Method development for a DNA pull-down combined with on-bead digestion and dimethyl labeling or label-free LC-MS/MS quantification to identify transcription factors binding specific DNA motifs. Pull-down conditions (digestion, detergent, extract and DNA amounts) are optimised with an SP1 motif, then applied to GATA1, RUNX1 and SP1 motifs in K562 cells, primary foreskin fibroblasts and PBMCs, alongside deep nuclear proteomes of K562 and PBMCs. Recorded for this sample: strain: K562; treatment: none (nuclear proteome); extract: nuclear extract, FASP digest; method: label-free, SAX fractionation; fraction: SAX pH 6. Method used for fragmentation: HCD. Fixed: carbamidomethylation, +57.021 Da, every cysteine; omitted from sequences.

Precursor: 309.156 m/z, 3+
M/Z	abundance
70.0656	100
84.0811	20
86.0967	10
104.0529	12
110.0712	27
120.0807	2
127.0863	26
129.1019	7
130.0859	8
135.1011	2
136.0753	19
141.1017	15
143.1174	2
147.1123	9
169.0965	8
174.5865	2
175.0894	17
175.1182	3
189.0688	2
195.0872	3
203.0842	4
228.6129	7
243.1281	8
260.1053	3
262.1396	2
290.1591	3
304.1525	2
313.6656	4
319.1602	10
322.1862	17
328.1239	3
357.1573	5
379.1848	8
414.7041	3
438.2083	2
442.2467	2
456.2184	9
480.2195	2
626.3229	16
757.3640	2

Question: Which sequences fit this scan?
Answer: PAMGIHGDK
Confidence: almost certain, 99%
Competing matches: n/a

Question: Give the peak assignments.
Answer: y1 (147.1123), y2 (262.1396), y3 (319.1602), y4 (456.2184), y4 2+ (228.6129), y6 (626.3229), y6 2+ (313.6656), y7 (757.3640), y7 2+ (379.1848), y8 2+ (414.7041), b2 (169.0965), b4 (357.1573), b6 2+ (304.1525), y1-H2O (129.1019), y1-NH3 (130.0859), y4-H2O (438.2083), a2 (141.1017), int AM-CO (175.0894), int MG (189.0688), int HG (195.0872), int AM (203.0842), int AMG (260.1053), imm(P) (70.0656), imm(K-NH3) (84.0811), imm(L/I) (86.0967), imm(M) (104.0529), imm(H) (110.0712)

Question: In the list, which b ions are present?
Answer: b2, b4 and b6.

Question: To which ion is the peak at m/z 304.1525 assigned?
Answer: What appears at m/z 304.1525 is b6 2+, namely the first 6 residues (PAMGIH), charge 2+.

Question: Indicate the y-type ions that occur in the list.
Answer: y1, y2, y3, y4, y6, y7 and y8.